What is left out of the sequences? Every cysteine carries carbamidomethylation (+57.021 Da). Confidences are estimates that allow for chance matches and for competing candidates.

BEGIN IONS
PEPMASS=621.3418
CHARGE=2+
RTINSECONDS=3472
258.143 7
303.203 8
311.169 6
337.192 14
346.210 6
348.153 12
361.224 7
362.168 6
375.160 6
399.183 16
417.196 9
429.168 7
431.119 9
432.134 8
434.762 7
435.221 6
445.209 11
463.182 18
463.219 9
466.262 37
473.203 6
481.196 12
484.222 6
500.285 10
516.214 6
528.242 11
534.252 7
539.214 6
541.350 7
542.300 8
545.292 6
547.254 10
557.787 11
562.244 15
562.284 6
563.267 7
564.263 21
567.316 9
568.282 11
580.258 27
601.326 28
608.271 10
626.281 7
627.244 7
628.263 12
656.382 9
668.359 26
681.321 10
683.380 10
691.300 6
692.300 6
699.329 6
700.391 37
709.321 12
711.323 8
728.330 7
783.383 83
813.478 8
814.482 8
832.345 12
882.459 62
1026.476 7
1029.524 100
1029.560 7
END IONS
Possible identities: {"IVFVDTTYVGK": "confident, 99%"}
Mods: none
Matched intensity: 40%
Bond coverage: 7 of 10
Source protein: protein-glutamine gamma-glutamyltransferase (LOC113066051, A0A6P6MBV7)
Protein positions: 454-464
Precursor neutral mass: 1240.669 Da
Ions assigned: {"1029.52": "y9", "783.38": "y7", "882.46": "y8", "466.26": "y4", "668.36": "y6", "567.32": "y5", "463.22": "int(FVDT)", "417.20": "int(VDTT)", "303.20": "y3", "346.21": "int(VFV)", "362.17": "int(FVD)"}

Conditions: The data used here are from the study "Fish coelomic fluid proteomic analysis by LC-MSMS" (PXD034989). Enzymatic digestion was performed using trypsin. Recorded on timsTOF Pro.